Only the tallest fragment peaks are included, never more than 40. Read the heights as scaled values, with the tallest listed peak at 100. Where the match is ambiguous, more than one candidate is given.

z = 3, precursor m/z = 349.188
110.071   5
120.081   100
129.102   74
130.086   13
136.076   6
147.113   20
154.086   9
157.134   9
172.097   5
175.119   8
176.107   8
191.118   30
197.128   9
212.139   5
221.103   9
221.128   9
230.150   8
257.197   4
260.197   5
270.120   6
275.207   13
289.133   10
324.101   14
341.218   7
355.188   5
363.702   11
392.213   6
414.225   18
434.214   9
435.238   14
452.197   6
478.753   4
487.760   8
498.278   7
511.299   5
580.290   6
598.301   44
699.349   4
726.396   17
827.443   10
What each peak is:
m/z 147.113: y1
m/z 275.207: y2
m/z 435.238: y3
m/z 598.301: y4
m/z 726.396: y5
m/z 363.702: y5 2+
m/z 827.443: y6
m/z 414.225: y6 2+
m/z 487.760: y7 2+
m/z 129.102: y1-H2O
m/z 130.086: y1-NH3
m/z 257.197: y2-H2O
m/z 580.290: y4-H2O
m/z 355.188: y5-NH3 2+
m/z 478.753: y7-H2O 2+
m/z 191.118: a2
m/z 212.139: TK-H2O internal
m/z 230.150: TK internal
m/z 289.133: C[Carbamidomethyl]K internal
m/z 324.101: YC[Carbamidomethyl] internal
m/z 452.197: KYC[Carbamidomethyl] internal
m/z 120.081: imm(F)
m/z 136.076: imm(Y)
Leading candidate: AFTKYC[Carbamidomethyl]KK [very high]
Mods: carbamidomethylation on C6 | Elemental formula: C48H76N12O12S | Monoisotopic mass: 1044.5426 Da | Cleavages seen: 7 of 7 | Taxon: Homo sapiens

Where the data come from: The origin of the sample is Homo sapiens. Recorded for this sample: clinical group: histologically normal; time: adult; material: gallbladder; extract: basic reversed-phase peptide fractionation; method: basic reversed-phase fractionation, LTQ Orbitrap Elite; fraction: 03. Protein digestion was performed with trypsin. Acquired with HCD fragmentation.